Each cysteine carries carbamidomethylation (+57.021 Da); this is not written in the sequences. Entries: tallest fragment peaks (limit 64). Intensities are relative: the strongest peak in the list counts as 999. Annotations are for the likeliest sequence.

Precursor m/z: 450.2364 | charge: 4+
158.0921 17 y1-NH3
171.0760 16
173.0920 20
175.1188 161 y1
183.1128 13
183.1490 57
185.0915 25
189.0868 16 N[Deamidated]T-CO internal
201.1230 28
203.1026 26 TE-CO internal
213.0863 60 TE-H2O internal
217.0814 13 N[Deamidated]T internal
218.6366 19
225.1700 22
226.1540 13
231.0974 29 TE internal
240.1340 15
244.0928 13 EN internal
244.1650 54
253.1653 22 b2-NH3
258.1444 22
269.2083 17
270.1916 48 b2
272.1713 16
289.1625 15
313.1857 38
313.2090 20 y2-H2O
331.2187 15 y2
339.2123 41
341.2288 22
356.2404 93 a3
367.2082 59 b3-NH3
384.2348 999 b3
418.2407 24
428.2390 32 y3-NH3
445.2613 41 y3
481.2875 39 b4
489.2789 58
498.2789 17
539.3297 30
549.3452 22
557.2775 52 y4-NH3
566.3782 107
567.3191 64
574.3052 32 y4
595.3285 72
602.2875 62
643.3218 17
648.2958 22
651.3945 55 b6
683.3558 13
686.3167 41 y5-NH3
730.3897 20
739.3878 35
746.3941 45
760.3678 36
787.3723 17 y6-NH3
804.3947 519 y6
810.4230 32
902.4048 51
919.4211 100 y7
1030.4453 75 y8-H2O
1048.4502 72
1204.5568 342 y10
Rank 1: RLNPIGVEN[Deamidated]TEENRR [99%]
PTMs: deamidation on N9
Chemical formula: C73H124N26O27
Mass error: +2.0 ppm
Explained intensity: 70%
Bonds covered: 11 of 14
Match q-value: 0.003
Precursor neutral mass: 1796.916 Da
Stretches of unproven order: R1-L2, V7-E8, T10-E11

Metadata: Recorded for this sample: organism: Carassius carassius. The protein sample was treated with trypsin for digestion. Instrument used: Q Exactive.